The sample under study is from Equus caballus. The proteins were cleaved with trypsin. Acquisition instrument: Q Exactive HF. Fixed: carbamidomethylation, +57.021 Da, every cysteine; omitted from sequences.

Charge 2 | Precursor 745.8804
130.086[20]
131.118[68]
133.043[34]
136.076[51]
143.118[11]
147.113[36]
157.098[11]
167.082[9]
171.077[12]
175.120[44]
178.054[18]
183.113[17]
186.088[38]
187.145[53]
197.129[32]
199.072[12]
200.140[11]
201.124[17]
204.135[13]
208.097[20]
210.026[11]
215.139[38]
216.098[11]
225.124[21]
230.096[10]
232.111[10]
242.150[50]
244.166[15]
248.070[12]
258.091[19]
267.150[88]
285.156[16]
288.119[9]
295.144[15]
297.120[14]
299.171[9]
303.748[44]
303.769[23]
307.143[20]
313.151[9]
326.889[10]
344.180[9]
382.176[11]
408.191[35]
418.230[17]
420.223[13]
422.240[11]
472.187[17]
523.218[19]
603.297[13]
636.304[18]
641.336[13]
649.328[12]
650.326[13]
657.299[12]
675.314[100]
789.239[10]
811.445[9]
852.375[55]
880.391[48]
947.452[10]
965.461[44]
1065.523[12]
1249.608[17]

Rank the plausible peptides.
LQGQVLSELDTCK (confidence 99%)

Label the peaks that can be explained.
  852.375 y7
  242.150 b2
  965.461 y8
  147.113 y1
  408.191 y3
  133.043 C(cam) immonium
  225.124 b2-NH3
  130.086 y1-NH3
  307.143 y2
  523.218 y4
  636.304 y5
  1249.608 y11
  285.156 internal GQV
  947.452 y8-H2O
  299.171 b3

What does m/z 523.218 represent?
m/z 523.218 corresponds to y4, i.e. the last 4 residues (DTCK), charge 1+.

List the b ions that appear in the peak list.
b2 and b3.